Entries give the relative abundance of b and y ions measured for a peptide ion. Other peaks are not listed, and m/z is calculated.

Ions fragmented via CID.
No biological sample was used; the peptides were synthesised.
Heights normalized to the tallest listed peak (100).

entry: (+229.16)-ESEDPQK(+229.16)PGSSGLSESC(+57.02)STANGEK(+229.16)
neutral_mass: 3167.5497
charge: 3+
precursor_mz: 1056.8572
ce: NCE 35
mz: [1240.129,690.314,636.845,376.276,1272.684,575.287,948.944,994.005,1182.562,1896.881,885.967,935.500,1127.573,1297.642,1397.148,1398.637,1405.679,359.213,676.383,747.420,800.915,915.426,1117.536,1311.605,562.340,713.883,787.367,848.468,900.418,929.483,1211.576,446.245,505.318,828.391,829.425,1095.530,1247.094,1511.721,1568.742,1655.774]
intensity: [100,60,10,7,7,6,6,6,6,5,4,4,4,4,4,4,4,3,3,3,3,3,3,3,2,2,2,2,2,2,2,1,1,1,1,1,1,1,1,1]
ion: ["y(20)++","b(4)","b(7)++","y(1)","b(7)","b(3)","y(17)++","b(15)++","y(9)","y(17)","b(13)++","y(7)","y(18)++","y(21)++","b(23)++","y(11)","y(23)++","b(1)","y(4)","y(5)","b(11)++","b(6)","b(17)++","y(10)","y(3)","b(9)++","b(5)","y(6)","y(16)++","b(14)++","b(19)++","b(2)","y(2)","y(14)++","b(12)++","y(8)","b(20)++","y(12)","y(13)","y(14)"]

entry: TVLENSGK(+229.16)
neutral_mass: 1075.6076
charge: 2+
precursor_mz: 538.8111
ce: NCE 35
mz: [438.753,433.297,634.372,520.329,763.415,443.250,876.499,376.276,201.123,644.325,314.207,557.293,317.690,382.211,701.346,488.287]
intensity: [100,55,50,43,26,21,21,18,14,14,10,9,4,4,3,1]
ion: ["y(6)++","y(2)","y(4)","y(3)","y(5)","b(4)","y(6)","y(1)","b(2)","b(6)","b(3)","b(5)","y(4)++","y(5)++","b(7)","y(7)++"]

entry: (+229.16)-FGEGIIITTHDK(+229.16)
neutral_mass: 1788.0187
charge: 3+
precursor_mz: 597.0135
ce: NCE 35
mz: [491.303,628.362,846.492,314.684,376.276,585.358,733.408,830.457,707.382,415.732,729.409,365.208,959.576,377.239,472.274,528.816,620.324,563.303,1060.624,649.869,943.541,706.901,1161.672,613.869,678.390,434.260,1056.625]
intensity: [100,85,69,68,66,59,59,46,41,38,38,31,28,25,18,15,13,12,10,8,8,5,5,3,3,1,1]
ion: ["y(2)","y(3)","b(6)","y(3)++","y(1)","y(8)++","b(5)","y(5)","b(11)++","y(5)++","y(4)","y(4)++","b(7)","b(1)","y(6)++","y(7)++","b(4)","b(3)","b(8)","b(10)++","y(6)","y(11)++","b(9)","y(9)++","y(10)++","b(2)","y(7)"]

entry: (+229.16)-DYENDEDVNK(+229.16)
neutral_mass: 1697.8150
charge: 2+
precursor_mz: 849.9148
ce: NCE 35
mz: [1110.443,589.387,866.373,833.457,345.197,637.303,1062.526,704.414,1354.632,376.276,490.319,1209.511,751.346,948.484,995.416,508.260,1191.569,1323.554]
intensity: [100,94,82,62,29,29,26,24,24,21,21,21,15,15,15,12,12,12]
ion: ["b(7)","y(3)","b(5)","y(5)","b(1)","b(3)","y(7)","y(4)","y(9)","y(1)","y(2)","b(8)","b(4)","y(6)","b(6)","b(2)","y(8)","b(9)"]

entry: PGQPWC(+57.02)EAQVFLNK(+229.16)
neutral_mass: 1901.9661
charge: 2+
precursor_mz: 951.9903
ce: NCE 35
mz: [750.471,810.924,849.540,603.403,1048.635,977.598,490.319,1153.510,376.276,1177.678,1337.708,1620.841,926.383,1054.441,855.345,874.953,1300.578,1748.899,726.303,1527.705,283.140,566.272,903.464,1413.662,1523.788,380.193,669.358,762.398]
intensity: [100,85,42,35,34,29,25,22,20,20,20,20,14,13,12,7,7,7,6,6,5,5,5,5,4,2,2,2]
ion: ["y(4)","y(11)++","y(5)","y(3)","y(7)","y(6)","y(2)","b(10)","y(1)","y(8)","y(9)","y(11)","b(8)","b(9)","b(7)","y(12)++","b(11)","y(12)","b(6)","b(13)","b(3)","b(5)","y(13)++","b(12)","y(10)","b(4)","y(9)++","y(10)++"]

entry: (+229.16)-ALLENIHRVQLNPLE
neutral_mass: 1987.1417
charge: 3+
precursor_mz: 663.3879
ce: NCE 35
mz: [815.983,758.962,358.197,702.420,588.856,472.240,638.390,770.461,510.806,883.545,921.052,968.552,261.145,527.375,553.309,1105.611]
intensity: [100,16,15,11,5,4,4,4,2,2,2,2,1,1,1,1]
ion: ["b(12)++","b(11)++","y(3)","b(10)++","b(8)++","y(4)","b(9)++","b(5)","b(7)++","b(6)","b(14)++","y(8)","y(2)","b(3)","y(9)++","y(9)"]

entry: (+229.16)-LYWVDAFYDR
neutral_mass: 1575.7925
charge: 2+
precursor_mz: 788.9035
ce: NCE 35
mz: [671.315,906.492,1234.553,506.318,343.254,692.397,1402.688,1071.489,977.529,1124.598,885.410,791.465,600.278,1287.661,453.209]
intensity: [100,88,20,18,17,15,15,14,12,9,8,6,3,3,2]
ion: ["y(5)","b(5)","y(9)","b(2)","b(1)","b(3)","b(9)","y(8)","b(6)","b(7)","y(7)","b(4)","y(4)","b(8)","y(3)"]

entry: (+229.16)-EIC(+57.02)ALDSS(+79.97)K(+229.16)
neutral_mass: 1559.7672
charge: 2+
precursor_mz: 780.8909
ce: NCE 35
mz: [931.476,376.276,630.306,816.449,703.365,745.333,472.297,359.213,632.328,1018.508,1089.485,929.454,1202.569,373.170,858.417,465.231,543.274,545.246,1185.506]
intensity: [100,33,25,19,18,12,11,10,10,7,6,5,5,4,3,2,2,2,2]
ion: ["b(6)","y(1)","y(3)","b(5)","b(4)","y(4)","b(2)","b(1)","b(3)","b(7)","y(7)","y(6)","y(8)","y(4)++","y(5)","y(6)++","y(2)","y(7)++","b(8)"]

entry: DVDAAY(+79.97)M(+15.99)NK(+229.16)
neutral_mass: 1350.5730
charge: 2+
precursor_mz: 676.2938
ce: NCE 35
mz: [569.246,880.384,637.354,951.421,511.733,472.204,490.319,376.276,401.167,330.130,476.214,715.233,862.269,976.312,618.780,1022.458,440.695,215.103,1137.485]
intensity: [100,83,57,53,41,31,31,29,19,18,17,17,15,11,10,10,6,5,2]
ion: ["y(7)++","y(4)","y(3)","y(5)","y(6)++","b(5)","y(2)","y(1)","b(4)","b(3)","y(5)++","b(6)","b(7)","b(8)","y(8)++","y(6)","y(4)++","b(2)","y(7)"]

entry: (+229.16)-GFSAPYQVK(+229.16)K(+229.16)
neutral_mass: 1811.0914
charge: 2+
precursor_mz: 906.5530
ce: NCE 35
mz: [1220.777,592.329,521.292,733.534,610.892,718.919,980.504,1079.572,1291.814,1378.846,832.602,1436.830,434.260,852.445,646.411,376.276,689.927,960.661,763.461,287.192,1123.724,1525.914,689.382,562.366]
intensity: [100,45,36,28,26,19,17,17,17,15,14,12,11,11,10,9,9,9,7,5,5,5,4,3]
ion: ["y(6)","b(4)","b(3)","y(2)","y(6)++","b(9)++","b(7)","b(8)","y(7)","y(8)","y(3)","b(9)","b(2)","b(6)","y(7)++","y(1)","y(8)++","y(4)","y(9)++","b(1)","y(5)","y(9)","b(5)","y(5)++"]

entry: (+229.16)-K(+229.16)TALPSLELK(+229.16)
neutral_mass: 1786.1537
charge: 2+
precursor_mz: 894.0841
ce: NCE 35
mz: [915.571,872.597,759.513,1200.740,1298.808,489.360,587.428,376.276,1028.655,1099.692,1411.892,649.908,688.476,731.486,618.402,1169.766,706.450,1056.682,818.518,528.845,585.387,969.650]
intensity: [100,99,44,40,39,38,32,26,20,19,19,16,16,15,14,10,6,6,5,4,3,1]
ion: ["y(6)","b(4)","b(3)","y(9)","b(8)","y(2)","b(1)","y(1)","y(7)","y(8)","b(9)","b(8)++","b(2)","y(4)","y(3)","b(7)","b(9)++","b(6)","y(5)","b(6)++","b(7)++","b(5)"]

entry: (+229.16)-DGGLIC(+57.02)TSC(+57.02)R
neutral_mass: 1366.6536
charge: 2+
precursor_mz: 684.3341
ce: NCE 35
mz: [572.324,1023.471,345.197,845.439,796.344,459.240,946.487,1033.519,1193.549,966.450,523.229,402.219,909.428,422.182,335.150,685.408,483.728]
intensity: [100,99,62,32,24,18,18,15,15,13,11,8,8,7,3,2,1]
ion: ["b(4)","y(9)","b(1)","b(6)","y(6)","b(3)","b(7)","b(8)","b(9)","y(8)","y(4)","b(2)","y(7)","y(3)","y(2)","b(5)","y(8)++"]